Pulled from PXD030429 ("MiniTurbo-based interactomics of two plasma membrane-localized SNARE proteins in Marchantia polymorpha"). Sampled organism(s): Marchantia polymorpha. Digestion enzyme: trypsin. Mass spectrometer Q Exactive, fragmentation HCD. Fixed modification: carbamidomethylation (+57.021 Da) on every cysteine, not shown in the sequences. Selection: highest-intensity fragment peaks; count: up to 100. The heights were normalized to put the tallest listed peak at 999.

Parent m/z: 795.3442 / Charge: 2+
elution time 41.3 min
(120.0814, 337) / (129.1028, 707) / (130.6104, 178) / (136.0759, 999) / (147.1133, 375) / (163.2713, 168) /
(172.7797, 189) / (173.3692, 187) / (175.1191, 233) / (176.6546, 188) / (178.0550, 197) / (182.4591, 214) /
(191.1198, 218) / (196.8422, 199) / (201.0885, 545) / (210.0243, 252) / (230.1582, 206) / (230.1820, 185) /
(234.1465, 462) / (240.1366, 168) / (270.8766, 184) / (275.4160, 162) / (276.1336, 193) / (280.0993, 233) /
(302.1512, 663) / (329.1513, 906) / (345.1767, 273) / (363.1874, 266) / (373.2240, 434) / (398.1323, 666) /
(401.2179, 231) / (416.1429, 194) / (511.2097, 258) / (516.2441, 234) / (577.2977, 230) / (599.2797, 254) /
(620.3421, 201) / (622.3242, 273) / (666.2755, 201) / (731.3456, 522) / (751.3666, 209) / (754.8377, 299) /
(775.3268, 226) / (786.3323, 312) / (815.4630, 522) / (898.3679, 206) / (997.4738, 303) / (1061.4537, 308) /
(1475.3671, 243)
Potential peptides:
* EGNDLYM[Oxidation]EMKESK	99%
Calculated mass: 1588.6749 Da; Precursor mass error: -0.7 ppm; Explained intensity: 38%; Protein's organism: Marchantia polymorpha; Order not fixed by the main ion series: E1-D4, Y6-M7, M9-K10
Fragment assignments:
  129.1028 y1-H2O
  136.0759 Imm-Y
  147.1133 y1
  234.1465 y2
  345.1767 y3-H2O
  363.1874 y3
  398.1323 b4-H2O
  416.1429 b4
  511.2097 b5-H2O
  622.3242 y5
  751.3666 y6
  775.3268 b7-CH4SO
  786.3323 precursor-H2O++
  997.4738 y8-CH4SO
  1061.4537 y8